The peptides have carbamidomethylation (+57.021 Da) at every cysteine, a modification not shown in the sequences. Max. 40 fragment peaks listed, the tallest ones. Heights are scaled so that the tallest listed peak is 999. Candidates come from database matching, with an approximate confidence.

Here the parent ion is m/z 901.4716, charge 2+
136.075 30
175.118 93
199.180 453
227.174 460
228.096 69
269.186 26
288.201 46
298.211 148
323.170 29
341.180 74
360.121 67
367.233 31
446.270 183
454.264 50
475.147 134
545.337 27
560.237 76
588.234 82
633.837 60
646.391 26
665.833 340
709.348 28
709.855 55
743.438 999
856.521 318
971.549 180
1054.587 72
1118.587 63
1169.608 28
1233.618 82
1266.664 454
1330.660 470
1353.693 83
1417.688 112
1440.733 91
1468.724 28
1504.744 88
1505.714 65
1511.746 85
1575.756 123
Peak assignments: y1 at 175.12; a2 at 199.18; b2 at 227.17; y2 at 288.20; b3 at 298.21; int. PDM[Oxidation] at 360.12; b4-18 at 367.23; y4 at 446.27; b5-18 at 454.26; int. PDM[Oxidation]D at 475.15; y5 at 545.34; int. PDM[Oxidation]DL at 588.23; y12-64^2+ at 633.84; y6 at 646.39; y12^2+ at 665.83; y13^2+ at 709.35; y7 at 743.44; y8 at 856.52; y9 at 971.55; y10-64 at 1054.59; y10 at 1118.59; y11-64 at 1169.61; y11 at 1233.62; y12-64 at 1266.66; y12 at 1330.66; y13-64 at 1353.69; y13 at 1417.69; y14-64 at 1440.73; y15 at 1575.76
Top hit: IIASSPDM[Oxidation]DLPTVSALR 99%
Mods: oxidation on M8; Elemental formula: C77H132N20O27S; Calculated mass: 1800.9292 Da; Explained intensity: 89%; Bonds covered: 14 of 16; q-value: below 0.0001; Taxon: Mus musculus; Order not fixed by the main ion series: S14-A15

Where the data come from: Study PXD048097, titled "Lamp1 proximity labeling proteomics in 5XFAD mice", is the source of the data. Organism: Mus musculus. Cleavage enzyme: trypsin. Mass spectrometer Q Exactive, fragmentation HCD.